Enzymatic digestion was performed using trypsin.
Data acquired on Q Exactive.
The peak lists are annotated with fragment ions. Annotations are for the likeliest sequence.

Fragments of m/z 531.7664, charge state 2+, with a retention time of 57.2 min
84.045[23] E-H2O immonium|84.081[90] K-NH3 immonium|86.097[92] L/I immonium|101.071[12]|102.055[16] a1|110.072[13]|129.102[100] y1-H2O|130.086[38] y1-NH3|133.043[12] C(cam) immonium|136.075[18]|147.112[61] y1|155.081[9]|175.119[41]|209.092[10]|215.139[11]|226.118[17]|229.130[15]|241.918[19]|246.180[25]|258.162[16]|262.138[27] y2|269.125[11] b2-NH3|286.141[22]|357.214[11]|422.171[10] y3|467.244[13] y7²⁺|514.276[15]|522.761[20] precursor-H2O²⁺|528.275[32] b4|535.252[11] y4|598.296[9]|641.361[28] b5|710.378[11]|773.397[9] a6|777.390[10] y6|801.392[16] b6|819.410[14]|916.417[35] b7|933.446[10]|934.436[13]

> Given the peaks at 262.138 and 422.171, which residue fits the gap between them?
Peak-to-peak difference 160.033; matches cysteine (C) with carbamidomethylation, residue mass 160.031.

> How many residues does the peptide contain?
The peptide is 8 residues long.

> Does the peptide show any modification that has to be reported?
Yes, report carbamidomethylation on C6.

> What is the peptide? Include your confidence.
ERLELC[Carbamidomethyl]DK
Probability: 0.99

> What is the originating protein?
Fatty-acid amide hydrolase 1 (LOC708660, A0A5F8A2C4, Macaca mulatta), residues 42 to 49 (not unique: other genes encoding it, 2).

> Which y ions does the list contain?
y1, y2, y3, y4, y6 and y7.